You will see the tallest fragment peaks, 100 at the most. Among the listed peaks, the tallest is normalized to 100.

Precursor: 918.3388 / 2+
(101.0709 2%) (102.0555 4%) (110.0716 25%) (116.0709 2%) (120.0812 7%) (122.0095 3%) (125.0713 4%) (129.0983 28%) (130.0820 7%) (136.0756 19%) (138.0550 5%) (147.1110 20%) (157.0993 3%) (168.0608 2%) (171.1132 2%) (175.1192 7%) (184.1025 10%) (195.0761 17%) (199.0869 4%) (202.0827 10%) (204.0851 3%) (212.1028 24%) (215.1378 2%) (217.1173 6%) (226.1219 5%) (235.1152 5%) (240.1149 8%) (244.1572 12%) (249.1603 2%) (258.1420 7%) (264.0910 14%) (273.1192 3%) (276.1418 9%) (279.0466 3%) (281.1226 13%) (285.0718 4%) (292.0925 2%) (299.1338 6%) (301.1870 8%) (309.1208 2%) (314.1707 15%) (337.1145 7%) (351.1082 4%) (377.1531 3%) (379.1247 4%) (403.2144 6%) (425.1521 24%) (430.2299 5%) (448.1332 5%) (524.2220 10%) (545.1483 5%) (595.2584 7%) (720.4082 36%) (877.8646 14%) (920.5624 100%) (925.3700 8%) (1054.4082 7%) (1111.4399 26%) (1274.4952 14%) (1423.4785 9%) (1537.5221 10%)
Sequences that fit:
1. NPSNC(mmts)YGEESNAVC(mmts)EK (firm)
Mods: methylthio (MMTS) blocking on C5 and methylthio (MMTS) blocking on C14
Calculated mass: 1834.6630 Da
Mass error: +0.0 ppm
Explained intensity: 37%
Bond coverage: 11 of 15
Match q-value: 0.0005
Source protein: Alpha-2-macroglobulin (A2M, Q7SIH1)
Position in protein: 274-289
Organism: Bos taurus
Neutral mass: 1834.663 Da
Order not shown by the fragments: N1-P2, E9-N11, C14-E15
Peak annotations: E immonium 102.0555, Y immonium 136.0756, y(1) 147.1110, b(2)-NH3 195.0761, b(2) 212.1028, y(2)-H2O 258.1420, internal SNA 273.1192, b(3)-H2O 281.1226, b(3) 299.1338, y(3) 425.1521, internal PSNC(mmts) 448.1332, y(4) 524.2220, b(5)-NH3 545.1483, y(5) 595.2584, y(8) 925.3700, y(9) 1054.4082, y(10) 1111.4399, y(11) 1274.4952, y(12) 1423.4785, y(13) 1537.5221

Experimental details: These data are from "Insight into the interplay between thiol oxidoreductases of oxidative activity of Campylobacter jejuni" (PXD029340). Origin (species): Campylobacter jejuni subsp. jejuni 81116. Experimental condition: strain: 81116; genome: CP000814; material: cells; extract: periplasmic proteins (osmotic shock, TCA precipitation); medium: BHI with 5% fetal bovine serum; time: 16-18 h; setting: microaerobic, 37 °C. Proteins were proteolysed with trypsin. The mass spectrometer was Q Exactive.